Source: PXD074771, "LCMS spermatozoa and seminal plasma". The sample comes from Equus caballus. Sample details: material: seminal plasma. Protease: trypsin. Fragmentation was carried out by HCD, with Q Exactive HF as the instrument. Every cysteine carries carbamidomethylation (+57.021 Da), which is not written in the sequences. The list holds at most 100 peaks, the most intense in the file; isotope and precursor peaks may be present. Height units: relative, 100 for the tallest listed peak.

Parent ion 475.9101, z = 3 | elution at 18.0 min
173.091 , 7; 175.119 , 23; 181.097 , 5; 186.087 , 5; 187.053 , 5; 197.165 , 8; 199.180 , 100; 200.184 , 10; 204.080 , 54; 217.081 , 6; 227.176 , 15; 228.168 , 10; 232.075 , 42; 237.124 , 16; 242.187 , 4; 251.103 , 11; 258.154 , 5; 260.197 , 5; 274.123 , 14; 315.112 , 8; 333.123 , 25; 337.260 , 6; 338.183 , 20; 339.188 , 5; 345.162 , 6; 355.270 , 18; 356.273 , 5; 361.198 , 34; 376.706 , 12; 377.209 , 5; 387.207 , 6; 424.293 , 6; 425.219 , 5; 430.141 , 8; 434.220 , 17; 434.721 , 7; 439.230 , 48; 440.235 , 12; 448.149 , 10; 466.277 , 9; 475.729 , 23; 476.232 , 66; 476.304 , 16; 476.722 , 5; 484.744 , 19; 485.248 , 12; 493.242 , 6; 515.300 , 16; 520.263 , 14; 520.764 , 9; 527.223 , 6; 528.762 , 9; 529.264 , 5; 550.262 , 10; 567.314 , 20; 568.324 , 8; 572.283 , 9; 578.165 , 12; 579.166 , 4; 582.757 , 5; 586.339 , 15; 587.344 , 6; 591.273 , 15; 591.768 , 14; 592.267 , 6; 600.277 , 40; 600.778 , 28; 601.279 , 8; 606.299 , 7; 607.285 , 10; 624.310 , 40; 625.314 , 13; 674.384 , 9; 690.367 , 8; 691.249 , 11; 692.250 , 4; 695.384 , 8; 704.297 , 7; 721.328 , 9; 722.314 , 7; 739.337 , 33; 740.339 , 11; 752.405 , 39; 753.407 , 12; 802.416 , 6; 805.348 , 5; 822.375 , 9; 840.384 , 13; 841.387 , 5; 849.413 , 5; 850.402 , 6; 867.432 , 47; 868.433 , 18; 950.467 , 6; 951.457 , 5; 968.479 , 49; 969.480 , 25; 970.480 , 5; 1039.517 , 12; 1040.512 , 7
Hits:
1. KLICATN[Deamidated]GQTYR (prob. 0.99)
Mass error: +0.2 ppm
Matched intensity: 29%
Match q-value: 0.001
From protein: Kazal-like domain-containing protein (LOC102149479, A0A9L0S0X5)
Species: Equus caballus
Neutral mass: 1424.708 Da
Order taken from the database: K1-L2, G8-Q9
Peak identities:
- y1, 175.119
- y2, 338.183
- y3, 439.230
- y5, 624.310
- y6, 739.337
- y7, 840.384
- b2, 242.187
- b3, 355.270
- b4, 515.300
- b4^2, 258.154
- b5, 586.339
- b7, 802.416
- y4-NH3, 550.262
- y5-H2O, 606.299
- y5-NH3, 607.285
- y6-H2O, 721.328
- y6-NH3, 722.314
- y7-H2O, 822.375
- y9-H2O^2, 527.223
- b3-H2O, 337.260
- b5-H2O, 568.324
- int. CAT-H2O, 315.112
- int. CAT, 333.123
- int. ICA, 345.162
- int. LIC, 387.207
- int. CATN[Deamidated], 448.149
- y2 M+1, 339.188
- b3 M+1, 356.273
- y3 M+1, 440.235
- b5 M+1, 587.344
- y5 M+1, 625.314
- y6 M+1, 740.339
- y7 M+1, 841.387